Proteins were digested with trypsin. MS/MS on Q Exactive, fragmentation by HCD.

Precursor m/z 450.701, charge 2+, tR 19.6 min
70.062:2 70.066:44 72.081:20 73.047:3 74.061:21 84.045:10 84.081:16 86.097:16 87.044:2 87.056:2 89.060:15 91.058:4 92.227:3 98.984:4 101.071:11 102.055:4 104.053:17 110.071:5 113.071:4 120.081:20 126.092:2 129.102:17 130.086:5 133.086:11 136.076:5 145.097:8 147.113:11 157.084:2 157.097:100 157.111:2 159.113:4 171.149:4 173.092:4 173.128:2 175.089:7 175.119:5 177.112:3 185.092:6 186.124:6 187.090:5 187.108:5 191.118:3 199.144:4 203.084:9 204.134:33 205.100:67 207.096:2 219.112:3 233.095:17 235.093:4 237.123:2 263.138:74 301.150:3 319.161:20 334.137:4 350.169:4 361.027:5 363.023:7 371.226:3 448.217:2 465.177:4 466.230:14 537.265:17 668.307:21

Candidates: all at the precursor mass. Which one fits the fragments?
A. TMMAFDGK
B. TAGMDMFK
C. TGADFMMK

Option A, TMMAFDGK.

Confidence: 0.99
Ion assignments:
  147.113 y1
  204.134 y2
  319.161 y3
  466.230 y4
  537.265 y5
  668.307 y6
  233.095 b2
  129.102 y1-H2O
  130.086 y1-NH3
  186.124 y2-H2O
  187.108 y2-NH3
  301.150 y3-H2O
  448.217 y4-H2O
  74.061 a1
  205.100 a2
  334.137 int(AFD)
  465.177 int(MAFD)
  84.081 imm K-NH3
  104.053 imm M
  120.081 imm F